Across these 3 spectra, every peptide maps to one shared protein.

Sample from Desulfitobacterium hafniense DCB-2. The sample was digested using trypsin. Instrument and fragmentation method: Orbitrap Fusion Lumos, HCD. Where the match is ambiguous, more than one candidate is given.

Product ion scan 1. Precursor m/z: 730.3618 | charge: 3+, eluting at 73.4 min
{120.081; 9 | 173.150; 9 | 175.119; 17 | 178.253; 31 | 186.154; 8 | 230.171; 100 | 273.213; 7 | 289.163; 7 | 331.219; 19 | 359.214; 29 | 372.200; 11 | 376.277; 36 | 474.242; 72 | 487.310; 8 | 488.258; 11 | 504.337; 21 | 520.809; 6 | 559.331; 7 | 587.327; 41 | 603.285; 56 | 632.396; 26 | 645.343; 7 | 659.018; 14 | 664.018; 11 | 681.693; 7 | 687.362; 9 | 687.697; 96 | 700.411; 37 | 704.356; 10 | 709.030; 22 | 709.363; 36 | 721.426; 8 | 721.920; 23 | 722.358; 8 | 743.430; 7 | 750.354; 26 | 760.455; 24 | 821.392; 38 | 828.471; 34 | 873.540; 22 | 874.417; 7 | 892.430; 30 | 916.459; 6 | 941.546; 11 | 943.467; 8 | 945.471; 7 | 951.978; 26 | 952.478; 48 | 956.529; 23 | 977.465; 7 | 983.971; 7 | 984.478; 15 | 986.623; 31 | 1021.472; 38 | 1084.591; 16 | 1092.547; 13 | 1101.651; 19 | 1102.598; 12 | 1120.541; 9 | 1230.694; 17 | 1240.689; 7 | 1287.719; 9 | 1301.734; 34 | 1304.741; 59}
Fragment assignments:
y(1) 175.119
y(2) 289.163
b(1) 359.214
b(2) 488.258
b(3) 603.285
b(4) 750.354
b(5) 821.392
b(6) 892.430
b(7) 1021.472
b(8) 1120.541
y(3)-CH4SO 372.200
b(6)-H2O 874.417
a(1) 331.219
a(4) 722.358
a(8) 1092.547
parent-CH4SO+++ 709.030
Imm-F 120.081
tag ion 230.171
parent-CH4SO+++ 13C 709.363
Proposed peptide: (tmt)-EEDFAAEVM(ox)K(tmt)EM(ox)NR (firm)

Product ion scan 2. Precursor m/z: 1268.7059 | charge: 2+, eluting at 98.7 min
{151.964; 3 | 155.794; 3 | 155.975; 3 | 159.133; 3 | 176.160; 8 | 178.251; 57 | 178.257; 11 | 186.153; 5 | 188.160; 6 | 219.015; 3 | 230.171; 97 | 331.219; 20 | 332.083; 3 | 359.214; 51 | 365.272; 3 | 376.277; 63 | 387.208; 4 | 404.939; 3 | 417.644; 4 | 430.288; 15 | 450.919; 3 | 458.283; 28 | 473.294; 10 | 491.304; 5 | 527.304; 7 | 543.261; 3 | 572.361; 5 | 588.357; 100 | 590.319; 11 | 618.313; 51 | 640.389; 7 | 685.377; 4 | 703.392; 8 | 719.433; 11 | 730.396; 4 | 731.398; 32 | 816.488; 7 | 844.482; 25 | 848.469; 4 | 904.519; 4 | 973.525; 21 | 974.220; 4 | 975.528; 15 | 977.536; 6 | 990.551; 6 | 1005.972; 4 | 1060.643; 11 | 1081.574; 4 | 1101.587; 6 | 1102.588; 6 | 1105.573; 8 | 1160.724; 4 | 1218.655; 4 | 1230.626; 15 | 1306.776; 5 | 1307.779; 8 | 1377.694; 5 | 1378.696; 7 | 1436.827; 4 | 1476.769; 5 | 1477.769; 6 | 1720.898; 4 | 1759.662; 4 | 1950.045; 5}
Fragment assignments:
y(1) 376.277
y(2) 491.304
y(3) 588.357
y(5) 1060.643
y(7) 1306.776
b(1) 359.214
b(2) 458.283
b(3) 618.313
b(4) 731.398
b(5) 844.482
b(6) 973.525
b(7) 1101.587
b(8) 1230.626
b(9) 1377.694
b(10) 1476.769
y(2)-H2O 473.294
y(4)-H2O 685.377
a(1) 331.219
a(2) 430.288
a(3) 590.319
a(5) 816.488
internal C(cam)LL 387.208
internal VK(tmt)D 572.361
internal FVK(tmt)D 719.433
tag ion 230.171
b(7) 13C 1102.588
b(9) 13C 1378.696
b(10) 13C 1477.769
Proposed peptide: (tmt)-EVC(cam)LLEQEFVK(tmt)DPDK(tmt) (firm)

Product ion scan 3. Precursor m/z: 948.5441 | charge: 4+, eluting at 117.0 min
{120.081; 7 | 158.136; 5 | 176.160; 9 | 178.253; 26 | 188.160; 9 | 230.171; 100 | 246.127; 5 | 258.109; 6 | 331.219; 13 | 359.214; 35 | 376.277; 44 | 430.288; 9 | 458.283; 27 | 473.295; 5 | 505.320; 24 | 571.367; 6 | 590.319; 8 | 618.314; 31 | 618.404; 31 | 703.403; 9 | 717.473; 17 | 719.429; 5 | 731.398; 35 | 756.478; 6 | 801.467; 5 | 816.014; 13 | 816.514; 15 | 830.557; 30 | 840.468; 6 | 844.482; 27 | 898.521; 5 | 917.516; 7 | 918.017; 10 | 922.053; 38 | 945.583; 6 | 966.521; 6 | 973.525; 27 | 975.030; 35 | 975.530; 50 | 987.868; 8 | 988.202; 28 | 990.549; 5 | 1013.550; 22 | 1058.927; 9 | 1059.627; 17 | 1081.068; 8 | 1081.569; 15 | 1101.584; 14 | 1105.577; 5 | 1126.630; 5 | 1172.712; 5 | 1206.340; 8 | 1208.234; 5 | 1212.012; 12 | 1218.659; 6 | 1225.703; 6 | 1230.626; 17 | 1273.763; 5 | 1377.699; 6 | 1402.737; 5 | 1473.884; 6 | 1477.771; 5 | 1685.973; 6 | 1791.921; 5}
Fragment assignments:
y(1) 376.277
y(2) 505.320
y(3) 618.404
y(4) 717.473
y(5) 830.557
y(6) 945.583
y(6)++ 473.295
y(7) 1059.627
y(8) 1172.712
y(9) 1273.763
y(10)++ 816.014
y(12)++ 922.053
b(1) 359.214
b(2) 458.283
b(3) 618.314
b(4) 731.398
b(5) 844.482
b(6) 973.525
b(7) 1101.584
b(8) 1230.626
b(9) 1377.699
b(11)++ 917.516
b(12)++ 975.030
b(14)++ 1081.068
b(19)+++ 987.868
b(12)-NH3++ 966.521
a(1) 331.219
a(2) 430.288
a(3) 590.319
a(4) 703.403
internal EQ 258.109
internal FVK(tmt)D 719.429
internal PDK(tmt)TIN 898.521
Imm-F 120.081
tag ion 230.171
y(10)++ 13C 816.514
b(11)++ 13C 918.017
b(12)++ 13C 975.530
b(14)++ 13C 1081.569
Proposed peptide: (tmt)-EVC(cam)LLEQEFVK(tmt)DPDK(tmt)TINDLVLEK(tmt) (firm)

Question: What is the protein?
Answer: Elongation factor Ts (tsf, B8FRG4).

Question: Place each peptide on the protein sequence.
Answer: EVCLLEQEFVKDPDK (155-169), EVCLLEQEFVKDPDKTINDLVLEK (155-178), EEDFAAEVMKEMNR (204-217).

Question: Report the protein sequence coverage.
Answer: 38 of the 217 residues, or 18%.